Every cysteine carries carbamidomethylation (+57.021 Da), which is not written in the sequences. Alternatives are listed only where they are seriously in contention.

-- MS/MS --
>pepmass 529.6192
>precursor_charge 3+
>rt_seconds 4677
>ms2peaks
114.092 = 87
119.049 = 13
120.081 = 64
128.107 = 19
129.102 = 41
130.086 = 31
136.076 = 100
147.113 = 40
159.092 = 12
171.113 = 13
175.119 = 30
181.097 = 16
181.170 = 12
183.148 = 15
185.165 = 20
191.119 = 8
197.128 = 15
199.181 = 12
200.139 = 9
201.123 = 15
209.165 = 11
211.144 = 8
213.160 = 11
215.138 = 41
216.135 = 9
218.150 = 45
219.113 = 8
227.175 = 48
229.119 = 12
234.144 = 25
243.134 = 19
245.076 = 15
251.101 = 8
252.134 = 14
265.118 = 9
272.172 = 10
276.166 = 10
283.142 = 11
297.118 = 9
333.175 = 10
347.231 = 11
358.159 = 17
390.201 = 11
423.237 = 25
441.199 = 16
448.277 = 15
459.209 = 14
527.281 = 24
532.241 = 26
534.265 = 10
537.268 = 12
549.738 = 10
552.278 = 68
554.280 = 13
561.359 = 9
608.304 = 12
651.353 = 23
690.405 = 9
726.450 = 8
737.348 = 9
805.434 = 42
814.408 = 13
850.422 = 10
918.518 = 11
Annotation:
147.113 → y1+
218.150 → y2+
333.175 → y3+
390.201 → y4+
537.268 → y5+
608.304 → y6+
737.348 → y7+
850.422 → y8+
213.160 → b2+
527.281 → b5+
129.102 → y1-H2O+
130.086 → y1-NH3+
200.139 → y2-H2O+
201.123 → y2-NH3+
185.165 → a2+
283.142 → internal-ANP
120.081 → Imm-F
Candidates:
1. IVEANPLLEAFGN(deam)AK - 99%
Mass error: +0.4 ppm; Bonds covered: 10 of 14; Source protein: Unconventional myosin-VI (MYO6, Q9UM54); Position in protein: 182-196; Observed mass: 1585.836 Da; Stretches of unproven order: I1-V2, E3-N5, P6-L7

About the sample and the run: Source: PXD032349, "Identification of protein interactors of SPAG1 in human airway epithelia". The sample was sourced from Homo sapiens. Protease for the digest: trypsin. Precursors were fragmented using HCD; instrument: Q Exactive HF.